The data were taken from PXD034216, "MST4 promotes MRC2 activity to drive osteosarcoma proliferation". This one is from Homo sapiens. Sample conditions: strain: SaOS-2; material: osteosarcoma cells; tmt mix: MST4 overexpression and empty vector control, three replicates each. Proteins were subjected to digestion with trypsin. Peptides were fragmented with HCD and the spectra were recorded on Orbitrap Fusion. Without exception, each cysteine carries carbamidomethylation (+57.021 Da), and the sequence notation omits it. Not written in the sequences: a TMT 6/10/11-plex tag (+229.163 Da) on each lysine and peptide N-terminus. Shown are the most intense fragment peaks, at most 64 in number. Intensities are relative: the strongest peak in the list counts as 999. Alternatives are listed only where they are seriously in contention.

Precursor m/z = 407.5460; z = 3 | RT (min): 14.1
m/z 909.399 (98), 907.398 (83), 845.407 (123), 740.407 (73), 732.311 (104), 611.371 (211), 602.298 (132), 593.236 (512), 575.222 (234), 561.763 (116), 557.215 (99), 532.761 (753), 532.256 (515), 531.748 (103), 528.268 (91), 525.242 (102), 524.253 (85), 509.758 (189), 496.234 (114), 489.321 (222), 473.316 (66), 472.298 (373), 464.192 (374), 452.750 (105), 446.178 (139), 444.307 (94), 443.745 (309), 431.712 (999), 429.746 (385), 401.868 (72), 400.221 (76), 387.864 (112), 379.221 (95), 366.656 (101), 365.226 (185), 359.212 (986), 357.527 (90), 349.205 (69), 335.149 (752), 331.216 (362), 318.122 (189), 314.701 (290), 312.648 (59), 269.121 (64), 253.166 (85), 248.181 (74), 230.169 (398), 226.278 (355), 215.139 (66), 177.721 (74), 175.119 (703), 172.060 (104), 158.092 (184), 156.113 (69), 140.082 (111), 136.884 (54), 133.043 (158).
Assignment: ELREECR
Match confidence: almost certain
Mods: only the fixed ones; Formula: C46[13C]4H86N15[15N]O17S; Bonds covered: 6 of 6; Measured neutral mass: 1219.616 Da; Residues the ladder does not order: none
Assigned peaks: 133.043 = immonium C(cam), 158.092 = y1-NH3, 175.119 = y1, 230.169 = intact tag, 314.701 = b3++, 318.122 = y2-NH3, 331.216 = a1, 335.149 = y2, 359.212 = b1, 366.656 = y5-NH3++, 379.221 = b4++, 401.868 = precursor-NH3+++, 431.712 = y6++, 443.745 = b5++, 444.307 = a2, 446.178 = y3-H2O, 464.192 = y3, 472.298 = b2, 575.222 = y4-H2O, 593.236 = y4, 611.371 = b3-NH3, 732.311 = y5-NH3, 740.407 = b4-NH3